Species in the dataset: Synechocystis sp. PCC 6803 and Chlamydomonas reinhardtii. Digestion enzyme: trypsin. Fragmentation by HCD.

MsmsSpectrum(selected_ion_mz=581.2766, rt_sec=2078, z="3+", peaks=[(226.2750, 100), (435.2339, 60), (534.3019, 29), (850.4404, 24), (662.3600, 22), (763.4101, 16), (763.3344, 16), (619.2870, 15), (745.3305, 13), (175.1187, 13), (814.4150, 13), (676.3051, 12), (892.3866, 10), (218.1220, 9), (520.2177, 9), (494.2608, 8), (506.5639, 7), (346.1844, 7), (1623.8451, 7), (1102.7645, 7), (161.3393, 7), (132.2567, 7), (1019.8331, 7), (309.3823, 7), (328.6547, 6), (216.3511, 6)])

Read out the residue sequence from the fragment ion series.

Precursor m/z 581.2766, charge 3+, neutral mass 1740.808 Da.

y fragments, read from the C-terminus, starting with one water and one proton (19.018):
y1 175.1187: +156.1009 = R
y3 435.2339: +260.1152 = a gap that fits L/I + M(+15.99), or P + Y (order open)
y4 534.3019: +99.0680 = V
y5 662.3600: +128.0581 = Q
y6 763.4101: +101.0501 = T
y7 850.4404: +87.0303 = S
From the last y ion to the intact peptide (MH+): 891.37 = a stretch of undetermined residues

b ladder as read from the N-terminus, with a proton (1.007) as the base:
b? 520.2177: +519.2104 = a stretch of undetermined residues
b? 619.2870: +99.0693 = V
b? 676.3051: +57.0181 = G
b? 763.3344: +87.0293 = S
b? 892.3866: +129.0522 = E

These steps get as far as (519.2104 Da)VGSESTQV(260.1152 Da)R, leaving the gaps open.

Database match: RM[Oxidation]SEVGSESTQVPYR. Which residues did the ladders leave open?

519.2104 Da is RM[Oxidation]SE, whose residues add up to 519.211.
260.1152 Da is PY, whose residues add up to 260.116.
Peptide mass: 1740.810 Da (calculated).

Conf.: 0.99
Annotated peaks:
175.1187: y1
218.1220: y3(2+)
435.2339: y3
520.2177: b4
534.3019: y4
619.2870: b5
662.3600: y5
676.3051: b6
745.3305: b7-18
763.3344: b7
763.4101: y6
850.4404: y7
892.3866: b8